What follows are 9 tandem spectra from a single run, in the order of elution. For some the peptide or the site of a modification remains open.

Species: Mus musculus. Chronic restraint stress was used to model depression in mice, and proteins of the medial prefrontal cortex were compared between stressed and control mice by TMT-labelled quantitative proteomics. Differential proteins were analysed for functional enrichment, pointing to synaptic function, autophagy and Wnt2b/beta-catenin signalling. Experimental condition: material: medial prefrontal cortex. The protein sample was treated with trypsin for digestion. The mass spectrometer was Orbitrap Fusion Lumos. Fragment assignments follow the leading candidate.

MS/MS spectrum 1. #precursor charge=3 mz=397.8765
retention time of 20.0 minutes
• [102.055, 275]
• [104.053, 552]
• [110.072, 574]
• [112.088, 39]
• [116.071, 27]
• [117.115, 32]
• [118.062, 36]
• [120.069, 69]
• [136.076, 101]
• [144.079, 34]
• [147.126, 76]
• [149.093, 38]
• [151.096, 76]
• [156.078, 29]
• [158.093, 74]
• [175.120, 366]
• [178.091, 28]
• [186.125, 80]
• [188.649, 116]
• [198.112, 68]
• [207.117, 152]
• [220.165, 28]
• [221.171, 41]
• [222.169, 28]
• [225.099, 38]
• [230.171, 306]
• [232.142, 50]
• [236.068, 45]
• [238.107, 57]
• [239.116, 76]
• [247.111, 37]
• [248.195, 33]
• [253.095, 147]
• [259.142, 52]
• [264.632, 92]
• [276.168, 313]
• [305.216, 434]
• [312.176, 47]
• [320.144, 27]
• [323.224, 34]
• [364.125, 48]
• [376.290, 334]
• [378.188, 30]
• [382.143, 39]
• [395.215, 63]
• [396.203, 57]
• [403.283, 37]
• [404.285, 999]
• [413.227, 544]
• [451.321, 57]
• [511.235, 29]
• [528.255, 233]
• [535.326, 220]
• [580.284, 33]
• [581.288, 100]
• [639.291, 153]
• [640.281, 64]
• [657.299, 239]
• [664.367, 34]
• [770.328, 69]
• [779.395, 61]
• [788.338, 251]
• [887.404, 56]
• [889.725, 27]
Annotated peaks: 404.285 (b1), 110.072 (imm H), 104.053 (imm M), 413.227 (y3), 305.216 (intact tag), 175.120 (y1), 376.290 (a1), 276.168 (y2), 102.055 (imm E), 788.338 (y6), 657.299 (y5), 528.255 (y4), 535.326 (b2), 639.291 (y5-18), 207.117 (y3(2+)), 253.095 (internal-DH), 264.632 (y4(2+)), 239.116 (internal-HT), 158.093 (y1-17), 770.328 (y6-18), 198.112 (y3-18(2+)), 395.215 (y3-18), 779.395 (b4), 396.203 (y3-17), 259.142 (y2-17), 112.088 (imm R-17), 225.099 (internal-DH-28), 664.367 (b3), 320.144 (y5-18(2+))
Proposed peptide: [+304.2071]-VMEDHTR
Confidence: 0.99

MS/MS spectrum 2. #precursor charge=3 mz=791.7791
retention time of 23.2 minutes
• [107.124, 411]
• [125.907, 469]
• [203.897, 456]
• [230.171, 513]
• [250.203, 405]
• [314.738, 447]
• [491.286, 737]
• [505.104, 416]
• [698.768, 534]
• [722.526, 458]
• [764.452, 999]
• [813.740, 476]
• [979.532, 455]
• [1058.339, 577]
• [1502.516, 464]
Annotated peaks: 764.452 (y4), 491.286 (b2), 979.532 (y6)
Proposed peptide: [+304.2071]-ADGK[+304.2071]EEGVSQPESK[+304.2071]
Confidence: 0.60

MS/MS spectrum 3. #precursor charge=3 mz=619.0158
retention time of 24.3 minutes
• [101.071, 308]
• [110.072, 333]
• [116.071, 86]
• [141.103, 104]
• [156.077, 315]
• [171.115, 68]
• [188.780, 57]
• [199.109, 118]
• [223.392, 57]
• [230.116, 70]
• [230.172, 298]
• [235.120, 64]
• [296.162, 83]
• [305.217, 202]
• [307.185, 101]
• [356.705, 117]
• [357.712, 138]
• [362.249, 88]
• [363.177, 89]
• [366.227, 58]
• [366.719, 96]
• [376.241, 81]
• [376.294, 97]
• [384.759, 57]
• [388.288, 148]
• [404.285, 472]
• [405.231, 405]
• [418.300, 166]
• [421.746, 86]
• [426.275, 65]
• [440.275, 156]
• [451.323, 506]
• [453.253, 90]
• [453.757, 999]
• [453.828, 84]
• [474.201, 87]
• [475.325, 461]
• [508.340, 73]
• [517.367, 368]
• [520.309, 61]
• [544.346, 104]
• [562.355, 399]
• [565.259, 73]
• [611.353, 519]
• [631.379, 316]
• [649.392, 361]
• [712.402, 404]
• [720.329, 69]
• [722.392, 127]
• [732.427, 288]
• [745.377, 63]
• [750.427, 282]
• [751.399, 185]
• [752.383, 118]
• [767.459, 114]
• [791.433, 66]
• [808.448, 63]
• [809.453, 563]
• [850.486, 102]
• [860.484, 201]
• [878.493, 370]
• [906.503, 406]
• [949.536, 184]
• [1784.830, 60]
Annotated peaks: 453.757 (y5(2+)), 809.453 (y4), 611.353 (y2), 451.323 (y1), 404.285 (b1), 475.325 (b2), 906.503 (y5), 405.231 (y4(2+)), 712.402 (y3), 562.355 (b3), 878.493 (b6), 649.392 (b4), 631.379 (b4-18), 101.071 (imm Q), 732.427 (b5-18), 750.427 (b5), 305.217 (intact tag), 860.484 (b6-18), 949.536 (b7), 199.109 (internal-PT), 356.705 (y3(2+)), 544.346 (b3-18), 376.294 (a1), 296.162 (internal-PPT), 230.116 (internal-TQ), 171.115 (internal-PT-28), 791.433 (y4-18)
Proposed peptide: [+304.2071]-VASSTQAPPTC[+57.0215]K[+304.2071]
Confidence: 0.99

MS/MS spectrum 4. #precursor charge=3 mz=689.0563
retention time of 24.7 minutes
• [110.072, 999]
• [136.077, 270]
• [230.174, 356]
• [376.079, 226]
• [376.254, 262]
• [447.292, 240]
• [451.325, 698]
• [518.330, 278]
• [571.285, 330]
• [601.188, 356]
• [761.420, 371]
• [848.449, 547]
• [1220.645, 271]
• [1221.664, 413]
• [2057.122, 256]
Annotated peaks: 110.072 (imm H), 451.325 (y1), 848.449 (b6), 761.420 (b5), 571.285 (b9-18(2+)), 518.330 (b3), 376.254 (b1), 447.292 (b2)
Proposed peptide: [+304.2071]-AAAQDSHSSIQTIK[+304.2071]
Confidence: 0.90

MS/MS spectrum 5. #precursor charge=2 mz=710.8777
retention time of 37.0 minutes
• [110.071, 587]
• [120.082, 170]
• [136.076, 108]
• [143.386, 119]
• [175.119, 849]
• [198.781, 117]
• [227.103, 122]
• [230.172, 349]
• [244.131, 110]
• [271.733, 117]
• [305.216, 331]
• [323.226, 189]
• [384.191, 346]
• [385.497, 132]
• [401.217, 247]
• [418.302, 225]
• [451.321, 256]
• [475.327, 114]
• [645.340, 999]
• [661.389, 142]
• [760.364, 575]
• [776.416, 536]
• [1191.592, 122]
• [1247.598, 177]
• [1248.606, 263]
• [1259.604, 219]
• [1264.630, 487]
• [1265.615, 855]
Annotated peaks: 645.340 (y5), 175.119 (y1), 760.364 (y6), 776.416 (b5), 384.191 (y3-17), 305.216 (intact tag), 401.217 (y3), 418.302 (b1), 661.389 (b4), 227.103 (internal-PE), 475.327 (b2)
Proposed peptide: [+304.2071]-LGADDIMPER
Confidence: 0.99

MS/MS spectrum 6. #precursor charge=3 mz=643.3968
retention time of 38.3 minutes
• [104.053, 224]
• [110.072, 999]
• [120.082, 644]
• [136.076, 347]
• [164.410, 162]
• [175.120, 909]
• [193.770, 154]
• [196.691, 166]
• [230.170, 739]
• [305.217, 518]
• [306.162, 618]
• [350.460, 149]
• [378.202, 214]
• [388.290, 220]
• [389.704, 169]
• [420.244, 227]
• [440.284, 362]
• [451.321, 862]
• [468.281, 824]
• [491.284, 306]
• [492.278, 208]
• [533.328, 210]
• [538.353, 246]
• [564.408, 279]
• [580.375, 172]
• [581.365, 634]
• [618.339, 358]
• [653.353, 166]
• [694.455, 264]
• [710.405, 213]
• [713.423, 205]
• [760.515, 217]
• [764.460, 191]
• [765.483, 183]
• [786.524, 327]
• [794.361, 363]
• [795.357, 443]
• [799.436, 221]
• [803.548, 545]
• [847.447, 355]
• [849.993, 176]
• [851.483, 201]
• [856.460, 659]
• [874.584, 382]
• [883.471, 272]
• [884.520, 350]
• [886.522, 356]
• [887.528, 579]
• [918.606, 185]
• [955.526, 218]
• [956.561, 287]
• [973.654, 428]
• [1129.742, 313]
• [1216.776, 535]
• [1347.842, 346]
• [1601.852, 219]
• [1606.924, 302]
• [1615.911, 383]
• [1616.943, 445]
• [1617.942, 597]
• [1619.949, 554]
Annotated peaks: 175.120 (y1), 468.281 (b1), 856.460 (b5), 581.365 (b2), 803.548 (y4), 1216.776 (y9), 305.217 (intact tag), 973.654 (y6), 874.584 (y5), 440.284 (a1), 136.076 (imm Y), 786.524 (y4-17), 1129.742 (y8), 104.053 (imm M), 799.436 (b4), 955.526 (b6)
Proposed peptide: [+304.2071]-YLMSGVVAPVK[+304.2071]R
Confidence: 0.99

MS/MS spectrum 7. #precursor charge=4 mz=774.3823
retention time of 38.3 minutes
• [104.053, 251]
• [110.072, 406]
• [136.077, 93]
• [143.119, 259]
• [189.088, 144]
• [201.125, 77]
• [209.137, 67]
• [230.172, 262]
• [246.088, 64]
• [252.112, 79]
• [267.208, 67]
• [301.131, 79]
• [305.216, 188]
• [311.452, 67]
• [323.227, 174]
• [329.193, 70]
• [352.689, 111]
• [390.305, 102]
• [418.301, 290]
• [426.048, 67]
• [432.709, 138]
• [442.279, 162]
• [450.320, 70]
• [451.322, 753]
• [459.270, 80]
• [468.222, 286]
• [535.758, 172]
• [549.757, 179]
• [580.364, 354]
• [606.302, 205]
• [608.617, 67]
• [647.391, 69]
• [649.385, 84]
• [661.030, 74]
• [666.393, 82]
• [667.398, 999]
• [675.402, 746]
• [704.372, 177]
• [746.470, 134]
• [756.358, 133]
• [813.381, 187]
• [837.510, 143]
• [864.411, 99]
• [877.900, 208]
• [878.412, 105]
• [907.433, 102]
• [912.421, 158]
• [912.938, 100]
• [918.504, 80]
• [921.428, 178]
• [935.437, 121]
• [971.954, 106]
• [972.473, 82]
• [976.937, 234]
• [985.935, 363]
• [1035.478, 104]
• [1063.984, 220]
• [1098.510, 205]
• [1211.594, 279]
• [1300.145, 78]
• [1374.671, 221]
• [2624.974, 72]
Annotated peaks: 667.398 (y3), 451.322 (y1), 110.072 (imm H), 985.935 (b13(2+)), 580.364 (y2), 468.222 (b5(2+)), 1211.594 (b7), 104.053 (imm M), 976.937 (b13-18(2+)), 1374.671 (b8), 1063.984 (b15(2+)), 877.900 (b11(2+)), 606.302 (b7(2+)), 1098.510 (b6), 305.216 (intact tag), 813.381 (b10(2+)), 549.757 (b6(2+)), 921.428 (b12(2+)), 704.372 (b3), 442.279 (b1), 912.421 (b12-18(2+)), 837.510 (y5), 432.709 (b4(2+)), 756.358 (b9(2+)), 935.437 (b5), 352.689 (b3(2+)), 1035.478 (b14(2+)), 864.411 (b4), 136.077 (imm Y), 649.385 (y3-18), 252.112 (internal-HN), 301.131 (internal-YH), 201.125 (internal-IS)
Proposed peptide: [+304.2071]-HFDC[+57.0215]AYLYHNESEVGMGISEK[+304.2071]
Confidence: 0.99

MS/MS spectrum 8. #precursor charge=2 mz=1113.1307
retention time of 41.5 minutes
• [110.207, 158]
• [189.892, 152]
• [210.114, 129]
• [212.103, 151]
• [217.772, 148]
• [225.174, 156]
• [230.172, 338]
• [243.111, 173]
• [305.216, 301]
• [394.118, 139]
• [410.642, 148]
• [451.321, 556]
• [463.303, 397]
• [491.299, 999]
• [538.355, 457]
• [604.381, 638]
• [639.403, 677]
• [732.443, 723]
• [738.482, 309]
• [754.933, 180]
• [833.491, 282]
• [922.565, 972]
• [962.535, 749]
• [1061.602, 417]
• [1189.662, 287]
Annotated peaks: 491.299 (b1), 922.565 (y6), 962.535 (b5), 732.443 (b3), 639.403 (y3), 604.381 (b2), 451.321 (y1), 538.355 (y2), 1061.602 (b6), 463.303 (a1), 738.482 (y4), 305.216 (intact tag), 1189.662 (b7), 833.491 (b4), 243.111 (internal-QN), 212.103 (internal-NP)
Proposed peptide: [+304.2071]-WLQTEVQNPSVTSK[+304.2071]
Confidence: 0.99

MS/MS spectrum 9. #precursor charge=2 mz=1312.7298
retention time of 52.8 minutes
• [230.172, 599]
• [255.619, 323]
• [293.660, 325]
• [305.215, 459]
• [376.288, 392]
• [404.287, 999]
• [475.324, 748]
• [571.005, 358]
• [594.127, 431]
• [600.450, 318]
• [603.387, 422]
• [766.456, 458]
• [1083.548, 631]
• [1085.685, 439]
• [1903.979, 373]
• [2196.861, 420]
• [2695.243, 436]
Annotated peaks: 404.287 (b1), 475.324 (b2), 1083.548 (b7), 305.215 (intact tag), 766.456 (b4), 1085.685 (y4), 603.387 (b3), 376.288 (a1)
Proposed peptide: [+304.2071]-VAQYMADVLEDSK[+304.2071]DK[+304.2071]
Confidence: 0.90